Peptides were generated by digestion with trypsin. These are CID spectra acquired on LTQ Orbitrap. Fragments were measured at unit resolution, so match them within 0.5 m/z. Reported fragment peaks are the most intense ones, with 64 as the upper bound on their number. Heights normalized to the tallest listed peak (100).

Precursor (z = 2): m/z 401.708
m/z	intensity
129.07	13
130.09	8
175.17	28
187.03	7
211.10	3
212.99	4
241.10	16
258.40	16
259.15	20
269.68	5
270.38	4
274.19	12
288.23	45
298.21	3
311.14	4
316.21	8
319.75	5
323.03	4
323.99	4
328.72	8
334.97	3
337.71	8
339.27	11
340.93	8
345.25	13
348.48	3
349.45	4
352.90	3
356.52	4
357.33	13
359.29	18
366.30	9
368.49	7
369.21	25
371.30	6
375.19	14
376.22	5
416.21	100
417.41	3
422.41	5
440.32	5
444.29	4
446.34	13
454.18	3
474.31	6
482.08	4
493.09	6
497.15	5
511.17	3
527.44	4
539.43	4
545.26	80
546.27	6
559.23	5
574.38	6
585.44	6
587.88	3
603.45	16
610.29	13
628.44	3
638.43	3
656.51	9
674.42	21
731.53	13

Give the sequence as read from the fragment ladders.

For the precursor at m/z 401.708 in charge state 2+, the neutral mass is 801.401 Da.

Reading the y ions from the C-terminus, with water plus a proton (19.018) as the start:
y1 175.17: +156.15 = R
y2 288.23: +113.06 = L/I
y3 359.29: +71.06 = A
y4 416.21: +56.92 = G
y5 545.26: +129.05 = E
y6 674.42: +129.16 = E
y7 731.53: +57.11 = G
Taking the last y ion from MH+ leaves 70.88 = A

The b ions, taken from the N-terminus, build up from a proton (1.007):
b ion 129.07: +128.06 = perhaps K/Q, or A + G (order unknown)
b ion 444.29: +315.22 = perhaps E + W (order unknown)
b ion 628.44: +184.15 = perhaps A + L/I, or P + S (order unknown)
Gap from the last b ion to MH+ - H2O: 155.96 = R

The matched sequence, AGEEGAIR, has a theoretical mass of 801.398 Da. Telling L from I takes more than these masses.

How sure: 99%
Peak annotations:
175.17	y1 +R
288.23	y2 +I
359.29	y3 +A
416.21	y4 +G
545.26	y5 +E
674.42	y6 +E
337.71	y6++
731.53	y7 +G
366.30	y7++
129.07	b2 +AG
444.29	b5 +EEG
628.44	b7 +AI
357.33	y7-H2O++
369.21	b4-H2O
497.15	b6-H2O
610.29	b7-H2O
417.41	y4 M+1
546.27	y5 M+1